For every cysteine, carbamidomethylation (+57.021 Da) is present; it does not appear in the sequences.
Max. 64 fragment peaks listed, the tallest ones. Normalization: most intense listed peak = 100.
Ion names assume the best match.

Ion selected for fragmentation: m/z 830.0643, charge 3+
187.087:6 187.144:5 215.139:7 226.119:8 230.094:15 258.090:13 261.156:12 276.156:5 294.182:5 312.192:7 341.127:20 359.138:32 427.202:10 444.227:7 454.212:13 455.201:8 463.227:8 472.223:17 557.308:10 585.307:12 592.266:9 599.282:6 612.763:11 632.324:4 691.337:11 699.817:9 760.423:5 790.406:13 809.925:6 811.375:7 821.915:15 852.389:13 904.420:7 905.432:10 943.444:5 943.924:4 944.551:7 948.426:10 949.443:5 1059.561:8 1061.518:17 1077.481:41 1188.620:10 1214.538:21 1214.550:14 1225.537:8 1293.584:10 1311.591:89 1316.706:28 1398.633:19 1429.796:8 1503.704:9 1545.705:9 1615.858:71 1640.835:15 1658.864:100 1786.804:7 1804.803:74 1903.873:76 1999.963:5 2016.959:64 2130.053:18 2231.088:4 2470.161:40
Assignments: 187.144 = int(TL-CO), 215.139 = int(TL), 230.094 = a2, 258.090 = b2, 294.182 = int(PTL-H2O), 312.192 = int(PTL), 341.127 = b3-H2O, 359.138 = b3, 444.227 = a4, 454.212 = b4-H2O, 463.227 = y4, 472.223 = b4, 557.308 = a5, 585.307 = b5, 592.266 = y5, 691.337 = y6, 699.817 = y13²⁺, 790.406 = y7, 852.389 = y16²⁺, 905.432 = y8, 943.444 = y18-H2O²⁺, 943.924 = y18-NH3²⁺, 1077.481 = y10, 1214.538 = y11, 1293.584 = y12-H2O, 1311.591 = y12, 1398.633 = y13, 1545.705 = y14, 1786.804 = y17-H2O, 1804.803 = y17, 1903.873 = y18, 2016.959 = y19, 2130.053 = y20, 2231.088 = y21
Putative IDs:
- CPTLLVTGTFSPHGDDVVESNSR (confidence 0.99)
Calculated monoisotopic mass: 2487.1700 Da
Error: +0.4 ppm
Share of listed intensity explained: 59%
Taxon: Nematostella vectensis
Neutral mass: 2487.171 Da
Residues the ladder does not order: C1-P2, G8-T9, G14-D15, S20-R23

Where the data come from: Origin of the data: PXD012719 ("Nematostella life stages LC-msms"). Taxonomy: Nematostella vectensis. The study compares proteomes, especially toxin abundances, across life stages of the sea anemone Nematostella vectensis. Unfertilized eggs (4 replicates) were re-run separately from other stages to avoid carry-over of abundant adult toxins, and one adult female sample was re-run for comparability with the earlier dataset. For digestion, trypsin was used. MS instrument: Q Exactive. The software merged each recognised isotope cluster into one peak at charge 1.